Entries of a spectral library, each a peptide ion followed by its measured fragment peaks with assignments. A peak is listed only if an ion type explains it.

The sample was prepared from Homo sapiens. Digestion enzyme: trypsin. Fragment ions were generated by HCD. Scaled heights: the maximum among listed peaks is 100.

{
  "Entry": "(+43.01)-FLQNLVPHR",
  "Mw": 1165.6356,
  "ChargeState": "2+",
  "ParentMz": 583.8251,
  "ions": [[163.0863, 19, "a(1)"], [175.1187, 19, "y(1)"], [191.0811, 28, "b(1)"], [197.1284, 5, "internal VP"], [200.1396, 6, "internal NL-CO"], [228.1335, 5, "internal NL"], [242.1501, 7, "internal LQ"], [243.1097, 5, "internal QN"], [304.1645, 5, "b(2)"], [327.2033, 9, "internal NLV"], [356.1938, 8, "internal LQN"], [409.2299, 100, "y(3)"], [423.7345, 5, "y(7)-NH3++"], [508.2972, 31, "y(4)"], [546.2684, 15, "b(4)"], [621.3848, 17, "y(5)"], [659.3528, 19, "b(5)"], [735.4266, 61, "y(6)"], [846.4628, 30, "y(7)-NH3"], [863.4830, 41, "y(7)"]]
}
Assignment confidence: 0.99

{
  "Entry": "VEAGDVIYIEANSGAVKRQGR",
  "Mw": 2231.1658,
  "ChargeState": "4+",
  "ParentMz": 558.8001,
  "ions": [[136.0761, 70, "imm. Y"], [175.1192, 13, "y(1)"], [201.1241, 25, "a(2)"], [213.1606, 4, "internal VI"], [215.1395, 3, "internal IE-CO"], [229.1191, 23, "b(2)"], [243.1348, 8, "internal IE"], [244.0934, 16, "internal AGD"], [249.1603, 25, "internal IY-CO"], [272.1239, 4, "internal GDV"], [277.1559, 5, "internal IY"], [315.1670, 14, "internal SGAV"], [343.1610, 10, "internal AGDV"], [360.1990, 4, "y(3)"], [436.2655, 8, "y(8)++"], [454.1925, 15, "b(5)-H2O"], [472.2054, 10, "b(5)"], [479.7787, 4, "y(9)++"], [528.2911, 8, "y(10)-NH3++"], [536.8029, 29, "y(10)++"], [563.8093, 13, "y(11)-NH3++"], [571.2725, 13, "b(6)"], [572.3235, 64, "y(11)++"], [627.3663, 4, "y(5)-NH3"], [627.8382, 19, "y(12)-H2O++"], [636.8438, 100, "y(12)++"], [684.3574, 23, "b(7)"], [684.8763, 8, "y(13)-NH3++"], [693.3856, 65, "y(13)++"], [766.4112, 9, "y(14)-NH3++"], [774.9185, 82, "y(14)++"], [831.4598, 19, "y(15)++"], [847.4281, 4, "b(8)"]]
}
Assignment confidence: 0.99